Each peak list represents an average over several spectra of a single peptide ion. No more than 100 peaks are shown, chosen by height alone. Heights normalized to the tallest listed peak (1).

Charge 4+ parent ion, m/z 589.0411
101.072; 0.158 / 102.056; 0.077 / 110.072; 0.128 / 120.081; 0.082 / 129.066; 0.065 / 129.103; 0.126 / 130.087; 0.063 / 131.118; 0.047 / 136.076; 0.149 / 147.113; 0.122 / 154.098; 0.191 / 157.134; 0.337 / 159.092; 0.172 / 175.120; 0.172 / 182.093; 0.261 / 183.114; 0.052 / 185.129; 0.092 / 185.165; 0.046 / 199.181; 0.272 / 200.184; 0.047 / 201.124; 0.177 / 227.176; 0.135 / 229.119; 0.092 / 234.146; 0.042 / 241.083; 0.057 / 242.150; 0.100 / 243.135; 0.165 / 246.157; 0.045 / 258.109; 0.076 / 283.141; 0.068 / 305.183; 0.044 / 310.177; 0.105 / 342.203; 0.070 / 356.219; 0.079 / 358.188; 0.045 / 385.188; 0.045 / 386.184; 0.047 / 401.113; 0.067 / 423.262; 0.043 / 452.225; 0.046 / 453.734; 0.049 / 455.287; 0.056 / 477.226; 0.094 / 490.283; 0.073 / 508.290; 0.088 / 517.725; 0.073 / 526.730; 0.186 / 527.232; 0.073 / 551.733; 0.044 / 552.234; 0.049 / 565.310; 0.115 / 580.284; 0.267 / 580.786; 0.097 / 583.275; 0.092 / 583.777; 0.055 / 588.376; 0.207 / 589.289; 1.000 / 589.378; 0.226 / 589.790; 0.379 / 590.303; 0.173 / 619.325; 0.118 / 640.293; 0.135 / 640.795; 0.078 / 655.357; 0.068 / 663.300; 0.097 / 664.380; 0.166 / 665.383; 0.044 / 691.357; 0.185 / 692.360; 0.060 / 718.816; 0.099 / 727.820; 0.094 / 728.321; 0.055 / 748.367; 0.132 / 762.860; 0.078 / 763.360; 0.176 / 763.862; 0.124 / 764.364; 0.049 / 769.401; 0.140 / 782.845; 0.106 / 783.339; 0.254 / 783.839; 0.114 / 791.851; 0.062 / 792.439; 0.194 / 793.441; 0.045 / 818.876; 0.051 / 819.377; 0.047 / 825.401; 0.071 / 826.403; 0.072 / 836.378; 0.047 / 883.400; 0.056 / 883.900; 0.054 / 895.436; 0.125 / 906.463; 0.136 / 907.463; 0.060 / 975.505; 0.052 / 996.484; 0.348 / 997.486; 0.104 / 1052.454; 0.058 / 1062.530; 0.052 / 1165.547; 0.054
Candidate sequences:
  RHNNQGESELNVGNLTLNMGR (0.99)
Mods: none
Elemental formula: C94H157N35O34S
Monoisotopic mass: 2352.1353 Da
Residues whose order the peaks leave open: R1-E7, S8-E9, G13-L15, T16-L17, M19-G20
Peak identities:
101.072	imm. Q
102.056	imm. E
110.072	imm. H
175.120	y1
182.093	y3^2+
477.226	y4
517.725	b9-18^2+
526.730	b9^2+
527.232	b9^2+ 13C
583.275	b10^2+
583.777	b10^2+ 13C
640.293	b11^2+
640.795	b11^2+ 13C
691.357	y6
692.360	y6 13C
836.378	b7
975.505	y9
1052.454	b9
1165.547	b10

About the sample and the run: In terms of species, the sample is from Escherichia coli. Acquired with HCD fragmentation.